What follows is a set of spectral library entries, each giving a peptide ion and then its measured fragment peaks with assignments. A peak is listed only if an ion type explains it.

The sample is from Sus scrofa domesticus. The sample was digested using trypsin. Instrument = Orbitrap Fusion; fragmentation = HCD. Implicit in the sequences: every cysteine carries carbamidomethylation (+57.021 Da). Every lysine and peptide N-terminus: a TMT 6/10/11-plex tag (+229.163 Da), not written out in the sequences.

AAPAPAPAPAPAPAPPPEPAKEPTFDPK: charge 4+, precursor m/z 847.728
'120.081','2'[imm. F] '141.102','27'[internal-AP-CO] '169.097','40'[internal-AP]
'181.095','3'[internal-PT-H2O] '195.112','5'[internal-PP] '199.107','3'[internal-PT]
'230.169','20'[intact tag] '240.133','7'[internal-APA] '266.149','23'[internal-PAP]
'301.207','6'[b1] '324.154','4'[internal-PPE] '337.186','43'[internal-APAP]
'363.203','6'[internal-PAPP] '372.244','25'[b2] '376.275','7'[y1]
'421.208','5'[internal-PPPE] '434.240','5'[internal-PAPAP] '469.295','3'[b3]
'473.327','100'[y2] '505.276','12'[internal-PAPAPA] '529.973','3'[y10^3+]
'540.333','38'[b4] '637.691','36'[y13^3+] '670.041','24'[y14^3+]
'680.428','13'[a6] '708.422','57'[b6] '794.459','26'[y10^2+]
'876.511','38'[b8] '907.505','24'[y12^2+] '933.522','9'[y6]
'956.033','18'[y13^2+] '956.534','24'[y13^2+ isotope] '1004.558','29'[y14^2+]
'1016.607','8'[a10] '1044.602','16'[b10] '1088.608','3'[y16^2+]
'1212.691','4'[b12]
Posterior probability: 0.99

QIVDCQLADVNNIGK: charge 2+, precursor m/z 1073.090
'230.170','100'[intact tag] '289.096','4'[internal-CQ] '300.155','2'[internal-LAD]
'330.233','19'[a1] '358.228','75'[b1] '376.275','25'[y1]
'402.179','2'[internal-CQL] '404.125','3'[internal-DCQ] '433.296','55'[y2]
'443.317','14'[a2] '471.312','53'[b2] '542.384','5'[a3]
'546.380','22'[y3] '570.380','32'[b3] '643.394','3'[y4-NH3]
'660.423','14'[y4] '668.380','2'[b4-NH3] '685.406','52'[b4]
'757.438','3'[y5-NH3] '774.464','21'[y5] '817.441','7'[a5]
'845.436','11'[b5] '856.504','2'[y6-NH3] '873.532','25'[y6]
'945.498','7'[a6] '971.530','3'[y7-NH3] '973.494','26'[b6]
'988.559','16'[y7] '1042.568','2'[y8-NH3] '1058.583','4'[a7]
'1059.595','15'[y8] '1064.082','5'[p-H2O^2+] '1064.573','16'[p-NH3^2+]
'1086.576','11'[b7] '1157.615','8'[b8] '1172.676','7'[y9]
'1272.639','16'[b9] '1371.715','2'[b10] '1460.775','3'[y11]
Posterior probability: 0.99

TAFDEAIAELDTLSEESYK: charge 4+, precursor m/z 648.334
'102.055','16'[imm. E] '120.080','31'[imm. F] '136.075','21'[imm. Y]
'157.133','8'[internal-AI-CO] '173.092','7'[internal-EA-CO] '173.127','4'[internal-LS-CO]
'185.128','11'[internal-AI] '187.144','6'[internal-TL-CO] '189.087','6'[internal-DT-CO]
'197.128','7'[internal-TL-H2O] '199.071','8'[internal-DT-H2O] '201.086','16'[internal-EA]
'201.123','7'[internal-LS] '215.139','6'[internal-TL] '217.081','19'[internal-DT]
'229.118','3'[internal-LD] '230.170','42'[intact tag] '243.134','4'[internal-EL]
'245.076','5'[internal-DE] '259.091','4'[internal-EE] '263.102','6'[internal-FD]
'312.155','14'[internal-LDT-H2O] '314.170','7'[internal-EAI] '330.165','7'[internal-LDT]
'331.217','5'[b1] '376.275','91'[y1] '402.254','12'[b2]
'459.207','4'[internal-ELDT] '539.338','36'[y2] '549.323','14'[b3]
'626.371','47'[y3] '664.349','55'[b4] '737.403','8'[y4-H2O]
'755.413','14'[y4] '765.397','9'[a5] '793.392','60'[b5]
'836.435','13'[a6] '846.419','6'[b6-H2O] '864.429','100'[b6]
'884.453','10'[y5] '953.476','5'[y6-H2O] '971.486','28'[y6]
'977.512','15'[b7] '1048.547','7'[b8] '1177.590','6'[b9]
Posterior probability: 0.99

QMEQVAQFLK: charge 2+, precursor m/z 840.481
'101.071','3'[imm. Q] '120.081','6'[imm. F] '200.103','3'[internal-AQ]
'228.135','2'[internal-QV] '230.170','100'[intact tag] '330.234','21'[a1]
'347.172','2'[internal-AQF] '358.228','40'[b1] '376.275','62'[y1]
'389.148','3'[internal-MEQ] '461.273','4'[a2] '489.268','14'[b2]
'489.359','20'[y2] '590.315','8'[a3] '618.310','31'[b3]
'636.426','24'[y3] '718.373','12'[a4] '746.368','47'[b4]
'747.454','4'[y4-NH3] '764.484','17'[y4] '817.441','7'[a5]
'831.479','3'[p-H2O^2+] '831.967','13'[p-NH3^2+] '832.468','17'[p-NH3^2+ isotope]
'835.521','35'[y5] '845.435','28'[b5] '916.473','18'[b6]
'934.589','10'[y6] '1016.533','4'[a7] '1044.529','22'[b7]
'1062.645','6'[y7] '1191.591','6'[b8] '1304.676','7'[b9]
'1322.724','6'[y9]
Posterior probability: 0.99